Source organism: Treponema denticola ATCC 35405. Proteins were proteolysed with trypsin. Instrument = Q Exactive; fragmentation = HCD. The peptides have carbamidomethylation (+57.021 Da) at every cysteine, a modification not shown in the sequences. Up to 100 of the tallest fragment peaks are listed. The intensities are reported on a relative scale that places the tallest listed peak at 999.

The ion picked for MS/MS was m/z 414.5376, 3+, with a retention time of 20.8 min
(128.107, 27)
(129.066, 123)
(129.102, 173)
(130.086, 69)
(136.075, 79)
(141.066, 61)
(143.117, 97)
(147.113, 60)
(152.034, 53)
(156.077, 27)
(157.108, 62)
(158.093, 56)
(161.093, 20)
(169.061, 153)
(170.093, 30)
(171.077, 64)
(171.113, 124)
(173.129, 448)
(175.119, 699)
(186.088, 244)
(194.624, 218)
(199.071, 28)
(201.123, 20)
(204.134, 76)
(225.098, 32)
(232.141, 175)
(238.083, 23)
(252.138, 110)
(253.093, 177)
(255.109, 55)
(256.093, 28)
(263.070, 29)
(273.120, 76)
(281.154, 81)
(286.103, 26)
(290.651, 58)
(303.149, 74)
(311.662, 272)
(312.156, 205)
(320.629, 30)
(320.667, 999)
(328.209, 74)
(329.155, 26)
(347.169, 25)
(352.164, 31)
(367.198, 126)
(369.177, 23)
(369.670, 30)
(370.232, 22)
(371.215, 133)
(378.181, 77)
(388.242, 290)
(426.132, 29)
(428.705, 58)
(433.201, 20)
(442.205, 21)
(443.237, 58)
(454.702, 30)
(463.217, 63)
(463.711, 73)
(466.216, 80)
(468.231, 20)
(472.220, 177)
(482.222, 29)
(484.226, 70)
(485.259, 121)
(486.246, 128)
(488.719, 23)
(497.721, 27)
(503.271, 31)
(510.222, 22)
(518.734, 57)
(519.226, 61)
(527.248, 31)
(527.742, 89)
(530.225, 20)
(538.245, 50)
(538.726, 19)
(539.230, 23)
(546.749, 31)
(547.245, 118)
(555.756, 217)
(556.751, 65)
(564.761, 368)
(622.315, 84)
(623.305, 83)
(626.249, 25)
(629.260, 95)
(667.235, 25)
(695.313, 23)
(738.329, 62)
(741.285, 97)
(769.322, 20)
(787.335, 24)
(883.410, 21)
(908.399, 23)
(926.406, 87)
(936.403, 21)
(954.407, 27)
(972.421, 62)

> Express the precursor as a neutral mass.
The m/z less the proton mass (1.00728), all multiplied by 3, is 1240.591 Da.

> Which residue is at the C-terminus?
R = arginine.

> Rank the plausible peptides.
IGQSTDHDGRR, firm, 99%

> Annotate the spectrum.
143.12 -> a2 | 157.11 -> y1-H2O | 158.09 -> y1-NH3 | 171.11 -> b2 | 175.12 -> y1 | 186.09 -> GQ internal | 194.62 -> y3++ | 225.10 -> DH-CO internal | 252.14 -> y4++ | 253.09 -> DH internal | 255.11 -> GQS-H2O internal | 273.12 -> GQS internal | 311.66 -> y5-H2O++ | 312.16 -> y5-NH3++ | 320.67 -> y5++ | 329.16 -> DGR internal | 369.18 -> b4-NH3 | 369.67 -> y6-NH3++ | 370.23 -> y3-H2O | 371.22 -> y3-NH3 | 378.18 -> y6++ | 388.24 -> y3 | 428.71 -> y7++ | 463.22 -> y8-H2O++ | 463.71 -> y8-NH3++ | 466.22 -> HDGR internal | 472.22 -> y8++ | 485.26 -> y4-H2O | 486.25 -> y4-NH3 | 503.27 -> y4 | 527.25 -> y9-H2O++ | 527.74 -> y9-NH3++ | 555.76 -> y10-H2O++ | 564.76 -> y10++ | 622.32 -> y5-H2O | 623.31 -> y5-NH3 | 738.33 -> y6-NH3 | 926.41 -> y8-NH3

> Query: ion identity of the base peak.
m/z 320.667, ion y5++, the last 5 residues (HDGRR), charge 2+.

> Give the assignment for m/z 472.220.
m/z 472.220: y8++, the last 8 residues (STDHDGRR), charge 2+.

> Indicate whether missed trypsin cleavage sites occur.
Count: 1. Location: after R10.

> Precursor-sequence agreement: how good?
Theory gives m/z 414.5376; the error is then +0.1 ppm.